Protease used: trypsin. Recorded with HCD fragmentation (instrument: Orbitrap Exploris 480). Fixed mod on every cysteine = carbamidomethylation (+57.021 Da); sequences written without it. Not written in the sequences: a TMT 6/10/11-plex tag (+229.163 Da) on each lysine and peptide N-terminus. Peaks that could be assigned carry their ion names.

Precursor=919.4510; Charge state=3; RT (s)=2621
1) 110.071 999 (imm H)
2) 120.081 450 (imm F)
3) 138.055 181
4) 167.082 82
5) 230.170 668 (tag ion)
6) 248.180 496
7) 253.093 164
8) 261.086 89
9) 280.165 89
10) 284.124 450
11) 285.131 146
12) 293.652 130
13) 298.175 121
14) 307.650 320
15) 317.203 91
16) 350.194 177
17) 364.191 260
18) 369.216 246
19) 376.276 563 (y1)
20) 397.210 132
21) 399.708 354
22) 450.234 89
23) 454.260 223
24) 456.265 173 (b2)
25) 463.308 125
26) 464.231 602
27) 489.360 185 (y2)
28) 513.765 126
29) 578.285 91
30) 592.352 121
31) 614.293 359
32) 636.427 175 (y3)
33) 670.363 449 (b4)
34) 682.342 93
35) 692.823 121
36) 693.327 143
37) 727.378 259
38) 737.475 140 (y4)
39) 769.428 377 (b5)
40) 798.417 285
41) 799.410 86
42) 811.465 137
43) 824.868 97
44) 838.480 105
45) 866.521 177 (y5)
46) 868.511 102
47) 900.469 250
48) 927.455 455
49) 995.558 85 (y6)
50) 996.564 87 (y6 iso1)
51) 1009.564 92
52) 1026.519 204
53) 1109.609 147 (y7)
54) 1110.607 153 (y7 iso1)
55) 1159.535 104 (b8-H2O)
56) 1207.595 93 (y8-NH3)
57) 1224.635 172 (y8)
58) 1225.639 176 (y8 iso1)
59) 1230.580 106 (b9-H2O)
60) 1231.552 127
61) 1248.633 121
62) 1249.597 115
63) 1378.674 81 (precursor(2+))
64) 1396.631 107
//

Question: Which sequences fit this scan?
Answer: PEVDVM[Oxidation]CTAFHDNEETFLK (strong, 85%); or PEVDVMCTAFH[Oxidation]DNEETFLK (very weak, 15%)
The doubt is over which residue is modified.

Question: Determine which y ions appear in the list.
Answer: y1, y2, y3, y4, y5, y6, y7 and y8.